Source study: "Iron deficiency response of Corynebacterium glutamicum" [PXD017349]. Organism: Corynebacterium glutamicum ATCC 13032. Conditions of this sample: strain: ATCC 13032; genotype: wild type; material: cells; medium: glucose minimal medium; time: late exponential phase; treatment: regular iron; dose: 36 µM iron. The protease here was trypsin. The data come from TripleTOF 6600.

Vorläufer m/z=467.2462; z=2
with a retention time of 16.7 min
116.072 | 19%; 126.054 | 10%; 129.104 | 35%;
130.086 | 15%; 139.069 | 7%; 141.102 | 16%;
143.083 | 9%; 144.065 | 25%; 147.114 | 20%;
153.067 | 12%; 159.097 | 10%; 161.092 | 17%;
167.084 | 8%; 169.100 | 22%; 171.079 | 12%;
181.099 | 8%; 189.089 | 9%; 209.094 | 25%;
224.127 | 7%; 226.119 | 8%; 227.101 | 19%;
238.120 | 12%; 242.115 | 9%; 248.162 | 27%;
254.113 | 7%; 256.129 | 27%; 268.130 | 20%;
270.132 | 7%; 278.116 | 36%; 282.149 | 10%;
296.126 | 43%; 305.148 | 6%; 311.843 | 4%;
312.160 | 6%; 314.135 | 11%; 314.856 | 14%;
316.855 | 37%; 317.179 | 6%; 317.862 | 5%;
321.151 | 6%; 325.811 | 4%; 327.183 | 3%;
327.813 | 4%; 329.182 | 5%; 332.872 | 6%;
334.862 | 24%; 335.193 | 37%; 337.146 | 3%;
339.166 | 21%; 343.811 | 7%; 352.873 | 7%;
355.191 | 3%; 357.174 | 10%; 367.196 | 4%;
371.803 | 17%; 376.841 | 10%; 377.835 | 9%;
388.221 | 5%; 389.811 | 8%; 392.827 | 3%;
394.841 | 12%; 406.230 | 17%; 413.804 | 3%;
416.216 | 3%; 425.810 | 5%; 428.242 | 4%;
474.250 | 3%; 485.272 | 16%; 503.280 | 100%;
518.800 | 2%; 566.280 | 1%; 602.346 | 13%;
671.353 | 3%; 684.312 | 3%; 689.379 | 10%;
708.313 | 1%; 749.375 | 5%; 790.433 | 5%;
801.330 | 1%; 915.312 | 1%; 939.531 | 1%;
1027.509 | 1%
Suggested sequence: (ac)-TTSVPASTK
Confidence in the match: 99%
Alternative assignments: -
Mass error: -3.9 ppm
Intensity explained: 43%
Backbone bonds with an ion: 8 of 8
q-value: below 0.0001
Protein: Xylose isomerase-like TIM barrel domain-containing protein (Cgl0163, Q8NTY8)
Protein positions: 2-10
Species: Corynebacterium glutamicum
Measured neutral mass: 932.478 Da
Explained peaks: y1 at 147.11 | y2 at 248.16 | y3 at 335.19 | y4 at 406.23 | y5 at 503.28 | y6 at 602.35 | y7 at 689.38 | y8 at 790.43 | b1 at 144.07 | y1-H2O at 129.10 | y1-NH3 at 130.09 | y3-H2O at 317.18 | y4-H2O at 388.22 | y5-H2O at 485.27 | b2-H2O at 227.10 | b3-H2O at 314.14 | a1 at 116.07 | internal PAS-H2O at 238.12 | internal PAS at 256.13 | internal PAST at 357.17